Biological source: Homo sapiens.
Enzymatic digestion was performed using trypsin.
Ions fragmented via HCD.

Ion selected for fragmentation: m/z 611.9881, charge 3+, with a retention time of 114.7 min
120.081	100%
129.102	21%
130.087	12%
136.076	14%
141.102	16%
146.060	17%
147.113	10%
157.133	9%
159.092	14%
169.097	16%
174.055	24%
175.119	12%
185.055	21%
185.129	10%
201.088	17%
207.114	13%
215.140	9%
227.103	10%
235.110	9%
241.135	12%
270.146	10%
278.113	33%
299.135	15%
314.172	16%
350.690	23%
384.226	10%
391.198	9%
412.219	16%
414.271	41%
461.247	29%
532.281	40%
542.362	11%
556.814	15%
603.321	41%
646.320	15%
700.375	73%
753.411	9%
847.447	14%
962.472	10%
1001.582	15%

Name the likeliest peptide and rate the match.
FSPSNIILDFPAAGSAAR
Estimated probability: 99%

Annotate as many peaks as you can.
immonium F: 120.081
internal PA-CO: 141.102
internal PA: 169.097
y1: 175.119
a2: 207.114
b2: 235.110
internal PSN: 299.135
y8++: 350.690
internal PSNI: 412.219
y5: 461.247
y6: 532.281
y7: 603.321
b6: 646.320
y8: 700.375
y9: 847.447
y10: 962.472

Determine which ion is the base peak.
m/z 120.081 is assigned as immonium F, that is, the immonium ion of phenylalanine.

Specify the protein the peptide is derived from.
Sulfhydryl oxidase 1 (QSOX1, O00391), residues 535 to 552.

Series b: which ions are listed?
b2 and b6.